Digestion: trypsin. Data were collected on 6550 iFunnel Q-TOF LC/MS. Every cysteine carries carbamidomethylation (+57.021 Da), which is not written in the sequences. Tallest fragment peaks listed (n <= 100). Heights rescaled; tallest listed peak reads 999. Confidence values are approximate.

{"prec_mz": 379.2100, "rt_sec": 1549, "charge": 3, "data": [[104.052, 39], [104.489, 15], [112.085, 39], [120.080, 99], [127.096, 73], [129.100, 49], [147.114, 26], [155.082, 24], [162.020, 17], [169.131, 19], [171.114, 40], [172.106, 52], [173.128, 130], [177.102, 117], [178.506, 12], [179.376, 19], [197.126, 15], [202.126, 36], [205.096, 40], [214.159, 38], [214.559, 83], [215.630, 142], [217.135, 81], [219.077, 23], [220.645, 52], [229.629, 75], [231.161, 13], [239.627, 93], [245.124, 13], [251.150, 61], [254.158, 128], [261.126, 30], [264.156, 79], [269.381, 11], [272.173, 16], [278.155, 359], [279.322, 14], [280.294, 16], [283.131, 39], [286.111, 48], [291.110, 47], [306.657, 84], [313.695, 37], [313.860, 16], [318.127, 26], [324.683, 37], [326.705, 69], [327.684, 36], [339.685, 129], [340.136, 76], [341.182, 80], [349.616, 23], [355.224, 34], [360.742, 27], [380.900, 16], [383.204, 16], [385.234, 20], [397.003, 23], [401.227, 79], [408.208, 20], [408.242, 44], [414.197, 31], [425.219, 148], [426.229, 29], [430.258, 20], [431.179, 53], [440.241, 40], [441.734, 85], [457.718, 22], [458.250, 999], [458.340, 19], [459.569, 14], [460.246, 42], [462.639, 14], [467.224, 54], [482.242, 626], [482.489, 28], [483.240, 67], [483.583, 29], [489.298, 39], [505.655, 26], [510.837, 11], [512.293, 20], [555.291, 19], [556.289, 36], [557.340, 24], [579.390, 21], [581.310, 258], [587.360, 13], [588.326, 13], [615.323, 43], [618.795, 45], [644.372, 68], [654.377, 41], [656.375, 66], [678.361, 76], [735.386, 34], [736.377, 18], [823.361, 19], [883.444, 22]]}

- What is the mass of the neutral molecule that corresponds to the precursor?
  1134.608 Da, obtained as 3 × (m/z − 1.00728).

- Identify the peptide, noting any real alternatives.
  RPFGPVGFMK
Assignment confidence: 90%

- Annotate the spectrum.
  147.114: y1, 278.155: y2, 425.219: y3, 482.242: y4, 581.310: y5, 678.361: y6, 339.685: y6++, 735.386: y7, 441.734: y8++, 254.158: b2, 401.227: b3, 458.250: b4, 229.629: b4++, 654.377: b6, 327.684: b6++, 261.126: y2-NH3, 440.241: b4-H2O, 430.258: a4, 155.082: int. GP, 177.102: int. FG-CO, 197.126: int. PV, 205.096: int. FG, 555.291: int. PFGPVG, 104.052: imm. M, 120.080: imm. F